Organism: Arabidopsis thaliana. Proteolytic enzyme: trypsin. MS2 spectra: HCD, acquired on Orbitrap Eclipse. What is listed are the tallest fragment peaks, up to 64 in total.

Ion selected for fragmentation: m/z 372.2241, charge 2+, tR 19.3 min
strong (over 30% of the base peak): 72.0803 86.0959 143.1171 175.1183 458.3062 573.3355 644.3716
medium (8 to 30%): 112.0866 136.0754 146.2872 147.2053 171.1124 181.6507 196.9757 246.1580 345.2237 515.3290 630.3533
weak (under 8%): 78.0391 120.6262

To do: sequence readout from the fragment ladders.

The precursor m/z of 372.2241 at charge 2+ translates to a neutral mass of 742.434 Da.

y series read C-terminus first; origin at water plus a proton (19.018):
y1 175.1183: +156.1005 = R
y2 246.1580: +71.0397 = A
y3 345.2237: +99.0657 = V
y4 458.3062: +113.0825 = L/I
y5 573.3355: +115.0293 = D
y6 644.3716: +71.0361 = A
Spacing between the final y ion and MH+: 99.07 = V

The match is the peptide VADLVAR. Its calculated mass is 742.434 Da. The masses do not tell L from I, so that choice is not read from the ladders.

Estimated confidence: secure, 98%
Fragment ions: [(72.0803, "imm(V)"), (86.0959, "imm(L/I)"), (573.3355, "y5"), (644.3716, "y6"), (143.1171, "a2"), (175.1183, "y1"), (458.3062, "y4"), (345.2237, "y3"), (171.1124, "b2"), (112.0866, "imm(R-NH3)"), (246.1580, "y2")]